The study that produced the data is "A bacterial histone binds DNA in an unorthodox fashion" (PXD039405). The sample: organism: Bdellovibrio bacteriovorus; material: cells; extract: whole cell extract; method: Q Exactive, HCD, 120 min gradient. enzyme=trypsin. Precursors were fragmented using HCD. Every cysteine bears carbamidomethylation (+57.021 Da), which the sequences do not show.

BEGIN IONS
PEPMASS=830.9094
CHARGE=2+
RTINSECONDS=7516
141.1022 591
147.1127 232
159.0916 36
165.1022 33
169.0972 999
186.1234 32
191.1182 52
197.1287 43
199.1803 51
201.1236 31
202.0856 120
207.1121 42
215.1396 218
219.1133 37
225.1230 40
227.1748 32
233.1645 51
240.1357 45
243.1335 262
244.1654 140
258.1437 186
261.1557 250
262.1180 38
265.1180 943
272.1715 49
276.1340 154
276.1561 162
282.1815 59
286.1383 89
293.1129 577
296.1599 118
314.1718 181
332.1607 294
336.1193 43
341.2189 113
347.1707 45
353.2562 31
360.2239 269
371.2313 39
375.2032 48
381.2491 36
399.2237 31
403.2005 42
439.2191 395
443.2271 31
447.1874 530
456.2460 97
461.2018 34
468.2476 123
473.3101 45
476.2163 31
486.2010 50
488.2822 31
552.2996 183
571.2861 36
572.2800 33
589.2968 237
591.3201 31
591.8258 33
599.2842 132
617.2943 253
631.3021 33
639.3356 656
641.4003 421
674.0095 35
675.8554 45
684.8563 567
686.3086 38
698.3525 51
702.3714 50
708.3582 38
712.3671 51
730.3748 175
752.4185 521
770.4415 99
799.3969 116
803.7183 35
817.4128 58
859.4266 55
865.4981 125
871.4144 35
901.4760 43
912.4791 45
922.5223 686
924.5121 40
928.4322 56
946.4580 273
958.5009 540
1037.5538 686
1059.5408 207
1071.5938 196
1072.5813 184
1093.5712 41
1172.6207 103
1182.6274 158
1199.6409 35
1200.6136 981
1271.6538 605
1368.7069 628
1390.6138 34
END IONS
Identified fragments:
- 147.1127: y1 +K
- 276.1561: y2 +E
- 439.2191: y3 +Y
- 552.2996: y4 +L
- 639.3356: y5 +S
- 752.4185: y6 +I
- 865.4981: y7 +L
- 922.5223: y8 +G
- 1037.5538: y9 +D
- 1200.6136: y10 +Y
- 1271.6538: y11 +A
- 1368.7069: y12 +P
- 684.8563: y12++
- 293.1129: b2 +YE
- 461.2018: b4 +PA
- 258.1437: y2-H2O
- 675.8554: y12-H2O++
- 265.1180: a2
- 141.1022: int(PA-CO)
- 169.0972: int(PA)
- 199.1803: int(LI-CO)
- 201.1236: int(IS)
- 227.1748: int(LI)
- 286.1383: int(DGL)
- 332.1607: int(PAY)
- 336.1193: int(YDG)
- 371.2313: int(GLIS)
- 399.2237: int(DGLI)
- 447.1874: int(PAYD)
- 617.2943: int(PAYDGL)
Sequence: YEPAYDGLISLYEK [near certain]
PTMs: none
Molecular formula: C78H113N15O25
Theoretical neutral mass: 1659.8032 Da
Precursor mass error: +0.6 ppm
Intensity explained: 62%
Cleavages seen: 12 of 13
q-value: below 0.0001
Protein: O-linked GlcNAc transferase (B9G79_00515, A0A1Z3N3U7)
Residues: 239-252
Species: Bdellovibrio bacteriovorus
Residues the ladder does not order: Y1-E2